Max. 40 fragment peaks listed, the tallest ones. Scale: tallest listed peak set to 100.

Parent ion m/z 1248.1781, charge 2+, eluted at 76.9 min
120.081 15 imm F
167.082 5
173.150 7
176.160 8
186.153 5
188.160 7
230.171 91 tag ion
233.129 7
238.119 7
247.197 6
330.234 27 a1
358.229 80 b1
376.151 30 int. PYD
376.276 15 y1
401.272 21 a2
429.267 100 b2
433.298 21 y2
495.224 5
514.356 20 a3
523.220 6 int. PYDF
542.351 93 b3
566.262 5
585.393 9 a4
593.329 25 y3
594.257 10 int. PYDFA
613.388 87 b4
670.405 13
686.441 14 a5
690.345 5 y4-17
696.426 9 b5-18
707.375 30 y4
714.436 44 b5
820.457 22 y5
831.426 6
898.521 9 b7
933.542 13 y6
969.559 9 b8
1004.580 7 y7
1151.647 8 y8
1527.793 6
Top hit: (tmt)-QALATPSAPYDFALLNC(cam)GK(tmt)
Posterior probability: 99%
Modified residues: a TMT 6/10/11-plex tag on the N-terminus, carbamidomethylation on C17 and a TMT 6/10/11-plex tag on K19
Molecular formula: C107[13C]8H181N25[15N]2O32S
Monoisotopic mass: 2494.3296 Da
Backbone bonds with an ion: 15 of 18
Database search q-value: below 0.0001
Protein match: Myomesin-3 (Myom3, A2ABU4)
Neutral mass: 2494.342 Da
Order not fixed by the main ion series: P6-S7, P9-D11

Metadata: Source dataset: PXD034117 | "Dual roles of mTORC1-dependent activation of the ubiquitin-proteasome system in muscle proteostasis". Species: Mus musculus. Conditions of this sample: material: skeletal muscle. Enzyme: trypsin. Which instrument? Q Exactive HF.